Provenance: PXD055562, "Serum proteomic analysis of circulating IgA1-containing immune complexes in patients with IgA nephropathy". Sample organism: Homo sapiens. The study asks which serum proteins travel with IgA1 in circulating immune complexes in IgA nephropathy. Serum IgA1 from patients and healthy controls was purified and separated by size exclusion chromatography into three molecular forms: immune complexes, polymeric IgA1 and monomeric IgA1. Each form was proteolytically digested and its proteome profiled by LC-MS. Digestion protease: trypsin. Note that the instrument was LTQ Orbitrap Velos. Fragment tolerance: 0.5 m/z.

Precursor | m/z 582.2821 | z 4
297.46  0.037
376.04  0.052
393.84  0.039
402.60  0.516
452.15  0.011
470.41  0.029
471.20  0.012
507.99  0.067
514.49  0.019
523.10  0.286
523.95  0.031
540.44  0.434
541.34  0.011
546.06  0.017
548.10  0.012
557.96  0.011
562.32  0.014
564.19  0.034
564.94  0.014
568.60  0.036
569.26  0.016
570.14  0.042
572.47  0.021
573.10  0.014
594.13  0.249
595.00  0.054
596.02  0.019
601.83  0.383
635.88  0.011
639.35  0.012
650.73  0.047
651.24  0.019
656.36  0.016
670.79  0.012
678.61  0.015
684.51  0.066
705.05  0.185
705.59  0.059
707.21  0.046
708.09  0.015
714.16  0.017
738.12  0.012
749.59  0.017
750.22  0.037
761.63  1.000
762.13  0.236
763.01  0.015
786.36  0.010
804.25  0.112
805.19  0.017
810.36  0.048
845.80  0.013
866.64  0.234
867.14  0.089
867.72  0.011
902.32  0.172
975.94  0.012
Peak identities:
- 402.60: y7++
- 523.10: y9++
- 762.13: b17++
- 810.36: b9
- 867.14: b10
Proposed peptide: [Gln->pyro-Glu]-QGKKPGGSSGGGRSGELQGDEAQR
How sure: fairly confident, 90%
Close rivals: none close
Formula: C92H152N34O37
Calculated mass: 2325.1058 Da
Precursor error: -2.8 ppm
Backbone bonds with an ion: 4 of 23
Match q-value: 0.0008
Measured neutral mass: 2325.099 Da